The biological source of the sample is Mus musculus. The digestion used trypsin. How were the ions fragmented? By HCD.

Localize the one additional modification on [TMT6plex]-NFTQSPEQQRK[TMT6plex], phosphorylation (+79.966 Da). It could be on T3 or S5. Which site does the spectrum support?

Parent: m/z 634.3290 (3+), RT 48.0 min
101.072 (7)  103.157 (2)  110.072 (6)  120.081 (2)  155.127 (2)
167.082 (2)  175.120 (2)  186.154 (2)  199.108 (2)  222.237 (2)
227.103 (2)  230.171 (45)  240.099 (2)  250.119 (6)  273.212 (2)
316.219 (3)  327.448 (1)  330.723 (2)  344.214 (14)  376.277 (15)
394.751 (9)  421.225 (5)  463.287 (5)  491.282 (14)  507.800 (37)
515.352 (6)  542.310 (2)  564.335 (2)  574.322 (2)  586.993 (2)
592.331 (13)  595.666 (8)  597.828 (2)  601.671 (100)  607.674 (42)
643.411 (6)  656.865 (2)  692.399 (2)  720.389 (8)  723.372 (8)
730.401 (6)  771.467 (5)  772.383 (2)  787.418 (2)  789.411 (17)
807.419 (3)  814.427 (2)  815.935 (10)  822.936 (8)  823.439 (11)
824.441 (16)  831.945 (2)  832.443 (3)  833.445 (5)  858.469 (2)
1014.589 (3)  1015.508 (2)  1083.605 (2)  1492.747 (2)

S5 carries the modification: [TMT6plex]-NFTQS[Phospho]PEQQRK[TMT6plex]. b3 at 592.331 and b4 at 720.389 can be explained by S5 but not by T3.

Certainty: 99%
Marked peaks:
  601.671 parent-H3PO4^3
  230.171 whole tag
  507.800 y6^2
  789.411 b5-H3PO4
  376.277 y1
  344.214 b1
  491.282 b2
  592.331 b3
  394.751 y4^2
  720.389 b4
  101.072 imm. Q
  730.401 y10-H3PO4^2
  515.352 y2-NH3
  643.411 y3-NH3
  463.287 a2
  771.467 y4-NH3
  316.219 a1
  1014.589 y6
  542.310 y7-H3PO4^2
  120.081 imm. F
  1015.508 b7-H3PO4
  656.865 y9-H3PO4^2
  1083.605 y7-H3PO4
  199.108 int PE-CO
  564.335 a3
  330.723 y3^2
  574.322 b3-H2O
  227.103 int PE
  692.399 a4